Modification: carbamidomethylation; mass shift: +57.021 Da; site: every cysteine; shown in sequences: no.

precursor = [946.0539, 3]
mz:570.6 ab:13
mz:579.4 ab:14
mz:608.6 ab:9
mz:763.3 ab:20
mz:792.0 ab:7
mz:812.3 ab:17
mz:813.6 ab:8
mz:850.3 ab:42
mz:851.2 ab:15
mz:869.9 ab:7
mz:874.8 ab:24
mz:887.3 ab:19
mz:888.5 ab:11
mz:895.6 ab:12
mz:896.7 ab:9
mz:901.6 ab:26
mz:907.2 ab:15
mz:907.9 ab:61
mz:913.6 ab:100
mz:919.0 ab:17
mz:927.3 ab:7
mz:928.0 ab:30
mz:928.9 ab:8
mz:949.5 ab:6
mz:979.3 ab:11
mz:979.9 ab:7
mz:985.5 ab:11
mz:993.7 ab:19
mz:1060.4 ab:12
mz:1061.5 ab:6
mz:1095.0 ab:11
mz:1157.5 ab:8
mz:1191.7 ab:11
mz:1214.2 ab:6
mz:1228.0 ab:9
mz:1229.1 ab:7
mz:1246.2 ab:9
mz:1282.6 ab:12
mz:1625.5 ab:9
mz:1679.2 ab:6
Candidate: AAAAGLGHPSS[Phospho]PGGS[Phospho]EDGPPISGDEDTAR, 0.55; AAAAGLGHPS[Phospho]SPGGS[Phospho]EDGPPISGDEDTAR, 0.15; AAAAGLGHPS[Phospho]S[Phospho]PGGSEDGPPISGDEDTAR, 0.15
From protein: AT-rich interactive domain-containing protein 3A (Arid3a, Q62431)
Residues: 68-96
Observed mass: 2835.140 Da
Annotated peaks (top candidate): 579.4 (y11(2+)); 763.3 (y7); 813.6 (y15(2+)); 850.3 (y8); 851.2 (y8+i); 869.9 (y18-H3PO4(2+)); 913.6 (p-H3PO4(3+)); 919.0 (y18(2+)); 1060.4 (y10); 1061.5 (y10+i); 1157.5 (y11); 1191.7 (y23(2+)); 1282.6 (b28-H3PO4(2+)); 1625.5 (y15)

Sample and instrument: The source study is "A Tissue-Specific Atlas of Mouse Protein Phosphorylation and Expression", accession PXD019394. The sample analysed here came from Mus musculus. Tissue protein extracts separated by SDS-PAGE (65 µg), gel slices digested in-gel with trypsin; phosphopeptides enriched by SCX fractionation and IMAC; LC-MS/MS on LTQ-Velos-Orbitrap. Recorded for this sample: run type: fraction series; material: testis; extract: phosphopeptides, SCX-IMAC enrichment; fraction: 5. Digestion protease: trypsin. Fragmented by CID. Fragment m/z values are accurate only to about 0.5.